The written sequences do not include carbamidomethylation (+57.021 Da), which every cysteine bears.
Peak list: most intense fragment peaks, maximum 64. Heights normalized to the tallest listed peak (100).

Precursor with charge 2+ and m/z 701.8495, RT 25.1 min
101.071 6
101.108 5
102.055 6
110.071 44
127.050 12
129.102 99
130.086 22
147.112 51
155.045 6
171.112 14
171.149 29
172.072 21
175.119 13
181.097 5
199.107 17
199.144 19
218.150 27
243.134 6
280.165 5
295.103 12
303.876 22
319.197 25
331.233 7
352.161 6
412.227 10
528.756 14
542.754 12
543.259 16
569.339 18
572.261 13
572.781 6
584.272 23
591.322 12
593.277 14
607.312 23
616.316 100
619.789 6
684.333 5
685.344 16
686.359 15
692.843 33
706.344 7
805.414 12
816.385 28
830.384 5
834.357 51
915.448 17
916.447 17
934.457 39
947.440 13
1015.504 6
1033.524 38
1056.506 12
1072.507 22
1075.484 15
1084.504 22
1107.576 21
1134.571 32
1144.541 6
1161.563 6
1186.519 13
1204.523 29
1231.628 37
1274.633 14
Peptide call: GNPTVEVDLHTAK and a sodium ion in place of a proton (+21.982 Da), position not fixed by the fragments (confidence 90%)
From protein: Beta-enolase (ENO3, P13929)
Measured neutral mass: 1401.684 Da
Ion assignments:
147.112 y1
218.150 y2
319.197 y3
569.339 y5
706.344 y6
805.414 y7
934.457 y8
1033.524 y9
1134.571 y10
1231.628 y11
616.316 y11^2
172.072 b2
834.357 b8
947.440 b9
1084.504 b10
542.754 b10^2
593.277 b11^2
129.102 y1-18
130.086 y1-17
916.447 y8-18
607.312 y11-18^2
155.045 b2-17
352.161 b4-18
584.272 b11-18^2
619.789 b12-18^2
1056.506 a10
692.843 prec-18^2
171.112 int PT-28
181.097 int PT-18
199.107 int PT
101.108 imm K
102.055 imm E
110.071 imm H
543.259 b10^2+i

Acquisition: The sample under study is from Homo sapiens. The sample: material: right atrium biopsy; clinical group: mitral valve regurgitation; fraction: 9. The protein sample was treated with trypsin for digestion. Mass spectrometer Q Exactive, fragmentation HCD.